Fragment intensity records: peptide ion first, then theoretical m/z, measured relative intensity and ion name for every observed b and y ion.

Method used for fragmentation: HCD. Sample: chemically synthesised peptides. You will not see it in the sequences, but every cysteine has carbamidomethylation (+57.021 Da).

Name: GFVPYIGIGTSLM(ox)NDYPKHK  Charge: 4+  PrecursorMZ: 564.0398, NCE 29
* [1406.673:6] = y12
* [1048.488:9] = y8
* [926.967:8] = y16^2
* [901.453:19] = y7
* [845.435:34] = y15^2
* [788.893:71] = y14^2
* [787.410:15] = y6
* [760.382:19] = y13^2
* [734.387:49] = b7
* [703.840:100] = y12^2
* [675.330:32] = y11^2
* [672.383:56] = y5
* [650.664:38] = y17^3
* [624.806:38] = y10^2
* [581.290:25] = y9^2
* [563.959:39] = y15^3
* [526.264:15] = y14^3
* [524.748:28] = y8^2
* [509.319:42] = y4
* [507.257:10] = y13^3
* [401.218:9] = b4
* [304.166:38] = b3
* [284.172:30] = y2
* [205.097:76] = b2
* [147.113:46] = y1

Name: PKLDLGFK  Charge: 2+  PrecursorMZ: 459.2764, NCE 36
* [820.493:58] = y7
* [771.440:2] = b7
* [692.398:93] = y6
* [624.372:6] = b6
* [579.314:45] = y5
* [567.350:2] = b5
* [464.287:100] = y4
* [454.266:8] = b4
* [410.750:8] = y7^2
* [351.203:56] = y3
* [339.239:12] = b3
* [294.181:54] = y2
* [226.155:38] = b2
* [147.113:58] = y1

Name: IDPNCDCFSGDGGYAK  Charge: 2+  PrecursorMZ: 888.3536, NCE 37
* [1547.589:5] = y14
* [1450.536:19] = y13
* [1336.493:28] = y12
* [1176.463:31] = y11
* [1061.436:44] = y10
* [901.405:47] = y9
* [774.298:9] = y14^2
* [754.337:83] = y8
* [667.305:60] = y7
* [610.283:23] = y6
* [495.256:100] = y5
* [438.235:20] = y4
* [381.213:22] = y3
* [229.118:9] = b2
* [218.150:55] = y2
* [147.113:35] = y1

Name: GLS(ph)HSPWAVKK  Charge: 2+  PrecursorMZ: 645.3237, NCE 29
* [1015.440:31] = b9
* [952.536:29] = y8
* [916.371:17] = b8
* [815.477:90] = y7
* [728.445:83] = y6
* [562.202:28] = b5
* [560.271:35] = y9^2
* [476.772:83] = y8^2
* [475.170:9] = b4
* [445.313:29] = y4
* [374.276:29] = y3
* [338.111:11] = b3
* [275.208:100] = y2
* [147.113:79] = y1

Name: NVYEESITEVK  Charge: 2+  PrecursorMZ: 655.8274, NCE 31
* [1097.536:100] = y9
* [934.473:34] = y8
* [805.430:29] = y7
* [676.388:18] = y6
* [635.267:2] = b5
* [589.356:5] = y5
* [549.272:4] = y9^2
* [506.225:2] = b4
* [476.271:19] = y4
* [377.182:13] = b3
* [375.224:5] = y3
* [246.181:9] = y2
* [214.119:48] = b2
* [147.113:21] = y1

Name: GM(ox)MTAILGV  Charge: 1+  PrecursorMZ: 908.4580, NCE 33
* [734.358:7] = b7
* [621.273:60] = b6
* [508.189:83] = b5
* [437.152:33] = b4
* [401.276:5] = y4
* [336.105:34] = b3
* [288.192:21] = y3
* [205.064:100] = b2
* [175.108:5] = y2

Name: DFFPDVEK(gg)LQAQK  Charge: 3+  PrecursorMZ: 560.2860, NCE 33
* [1269.680:1] = y10
* [1172.627:12] = y9
* [1057.600:10] = y8
* [958.532:17] = y7
* [829.489:13] = y6
* [708.878:39] = y11^2
* [635.344:100] = y10^2
* [587.351:21] = y5
* [586.817:4] = y9^2
* [529.304:5] = y8^2
* [479.769:2] = y7^2
* [474.267:18] = y4
* [415.248:2] = y6^2
* [410.171:4] = b3
* [346.208:22] = y3
* [275.171:9] = y2
* [263.103:57] = b2
* [147.113:19] = y1